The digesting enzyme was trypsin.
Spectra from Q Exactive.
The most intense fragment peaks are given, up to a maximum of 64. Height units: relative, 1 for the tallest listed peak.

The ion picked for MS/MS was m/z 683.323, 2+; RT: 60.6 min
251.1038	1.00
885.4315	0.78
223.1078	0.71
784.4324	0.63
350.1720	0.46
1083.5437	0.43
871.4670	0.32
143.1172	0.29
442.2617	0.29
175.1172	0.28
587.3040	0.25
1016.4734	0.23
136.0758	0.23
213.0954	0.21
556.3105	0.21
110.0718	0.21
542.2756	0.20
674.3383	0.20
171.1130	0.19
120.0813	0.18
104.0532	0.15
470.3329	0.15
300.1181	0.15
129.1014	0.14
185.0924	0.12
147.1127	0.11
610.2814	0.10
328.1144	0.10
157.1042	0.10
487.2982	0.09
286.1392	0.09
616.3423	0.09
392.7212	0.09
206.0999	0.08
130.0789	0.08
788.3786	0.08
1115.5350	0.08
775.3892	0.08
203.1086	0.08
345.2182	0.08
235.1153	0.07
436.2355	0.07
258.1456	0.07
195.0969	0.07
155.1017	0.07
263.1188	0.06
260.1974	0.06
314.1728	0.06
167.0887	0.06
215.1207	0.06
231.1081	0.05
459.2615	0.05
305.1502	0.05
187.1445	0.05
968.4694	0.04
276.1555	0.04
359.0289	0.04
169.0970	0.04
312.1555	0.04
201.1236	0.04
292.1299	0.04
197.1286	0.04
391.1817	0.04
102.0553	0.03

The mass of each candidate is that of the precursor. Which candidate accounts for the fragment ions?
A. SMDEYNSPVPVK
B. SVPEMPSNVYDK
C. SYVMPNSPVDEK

Final answer: C, SYVMPNSPVDEK.

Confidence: 0.99
Marked peaks: 102.0553: imm. E; 104.0532: imm. M; 129.1014: y1-H2O; 136.0758: imm. Y; 147.1127: y1; 185.0924: internal-SP; 197.1286: internal-PV; 223.1078: a2; 251.1038: b2; 258.1456: y2-H2O; 276.1555: y2; 312.1555: internal-PVD; 350.1720: b3; 391.1817: y3; 587.3040: y5; 610.2814: internal-PNSPVD; 674.3383: y6; 788.3786: y7; 885.4315: y8; 1016.4734: y9; 1115.5350: y10